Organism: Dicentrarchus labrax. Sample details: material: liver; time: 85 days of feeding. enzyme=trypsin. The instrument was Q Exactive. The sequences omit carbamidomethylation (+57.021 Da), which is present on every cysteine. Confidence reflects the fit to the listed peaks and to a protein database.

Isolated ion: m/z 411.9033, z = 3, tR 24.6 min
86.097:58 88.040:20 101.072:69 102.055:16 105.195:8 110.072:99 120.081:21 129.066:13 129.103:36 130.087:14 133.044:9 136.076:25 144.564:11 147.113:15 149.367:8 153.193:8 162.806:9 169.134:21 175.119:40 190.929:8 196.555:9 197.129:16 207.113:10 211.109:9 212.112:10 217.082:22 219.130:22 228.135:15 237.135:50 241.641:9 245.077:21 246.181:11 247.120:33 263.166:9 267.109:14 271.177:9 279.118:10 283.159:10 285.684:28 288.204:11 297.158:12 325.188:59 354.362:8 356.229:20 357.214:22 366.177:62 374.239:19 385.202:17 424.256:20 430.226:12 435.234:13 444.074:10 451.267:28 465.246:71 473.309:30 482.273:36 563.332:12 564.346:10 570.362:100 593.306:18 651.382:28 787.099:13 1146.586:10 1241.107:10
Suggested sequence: VHEVQAPVQVK - 0.99
Modified residues: none
Elemental formula: C55H92N16O16
Bond coverage: 9 of 10
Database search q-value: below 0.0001
Observed mass: 1232.688 Da
Residues the ladder does not order: V1-H2
Labelled peaks:
  101.07 Imm-Q
  102.06 Imm-E
  110.07 Imm-H
  129.10 y1-H2O
  130.09 y1-NH3
  147.11 y1
  237.14 b2
  246.18 y2
  285.68 y5++
  297.16 b5++
  325.19 int. PVQ
  356.23 y3-H2O
  357.21 y3-NH3
  366.18 b3
  374.24 y3
  424.26 int. PVQV
  465.25 b4
  473.31 y4
  570.36 y5
  593.31 b5